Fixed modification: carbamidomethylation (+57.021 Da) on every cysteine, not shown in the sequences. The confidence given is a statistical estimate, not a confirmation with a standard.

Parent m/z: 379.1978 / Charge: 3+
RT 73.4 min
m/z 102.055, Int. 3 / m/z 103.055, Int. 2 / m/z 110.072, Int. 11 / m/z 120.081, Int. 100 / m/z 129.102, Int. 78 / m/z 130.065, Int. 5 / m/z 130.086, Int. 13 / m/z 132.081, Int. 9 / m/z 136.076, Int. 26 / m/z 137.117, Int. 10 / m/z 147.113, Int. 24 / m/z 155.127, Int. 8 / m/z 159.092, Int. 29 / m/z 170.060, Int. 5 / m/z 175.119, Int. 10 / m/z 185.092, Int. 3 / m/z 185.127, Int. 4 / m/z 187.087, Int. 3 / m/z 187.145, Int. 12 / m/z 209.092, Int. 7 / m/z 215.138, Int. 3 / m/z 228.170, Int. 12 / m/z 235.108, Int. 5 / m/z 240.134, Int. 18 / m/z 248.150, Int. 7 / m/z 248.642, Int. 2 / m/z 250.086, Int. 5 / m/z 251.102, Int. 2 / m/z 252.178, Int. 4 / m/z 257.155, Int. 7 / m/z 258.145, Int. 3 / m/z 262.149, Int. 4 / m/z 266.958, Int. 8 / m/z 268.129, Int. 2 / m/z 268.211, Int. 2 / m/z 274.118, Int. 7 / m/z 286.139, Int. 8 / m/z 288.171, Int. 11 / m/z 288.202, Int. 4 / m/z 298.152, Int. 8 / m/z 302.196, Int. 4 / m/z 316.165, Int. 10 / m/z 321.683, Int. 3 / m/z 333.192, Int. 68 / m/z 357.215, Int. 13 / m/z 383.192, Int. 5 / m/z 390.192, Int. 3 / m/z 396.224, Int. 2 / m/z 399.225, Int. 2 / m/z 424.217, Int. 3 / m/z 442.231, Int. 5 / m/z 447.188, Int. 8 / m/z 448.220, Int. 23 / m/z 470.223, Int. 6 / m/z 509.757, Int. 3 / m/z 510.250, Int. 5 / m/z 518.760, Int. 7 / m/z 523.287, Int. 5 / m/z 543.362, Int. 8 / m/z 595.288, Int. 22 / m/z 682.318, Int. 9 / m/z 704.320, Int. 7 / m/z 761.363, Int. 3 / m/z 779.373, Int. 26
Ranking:
- VKEPSFDWK, probability 99%
Mods: none
Chemical formula: C54H78N12O15
Monoisotopic mass: 1134.5710 Da
Error: +0.5 ppm
Intensity explained: 68%
Bond coverage: 8 of 8
Organism: Homo sapiens
Observed mass: 1134.572 Da
Fragment ions: y1 = 147.113, y2 = 333.192, y3 = 448.220, y4 = 595.288, y5 = 682.318, y6 = 779.373, y6++ = 390.192, y8++ = 518.760, b2 = 228.170, b3 = 357.215, y1-H2O = 129.102, y1-NH3 = 130.086, y2-NH3 = 316.165, y6-H2O = 761.363, y8-H2O++ = 509.757, y8-NH3++ = 510.250, b5-H2O = 523.287, b5-H2O++ = 262.149, PS internal = 185.092, SF internal = 235.108, KE-H2O internal = 240.134, KE internal = 258.145, KEPS internal = 442.231, PSFD internal = 447.188, immonium E = 102.055, immonium F = 120.081, immonium W = 159.092

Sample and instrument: Material from Homo sapiens was analysed. MS2 fragmentation method: HCD.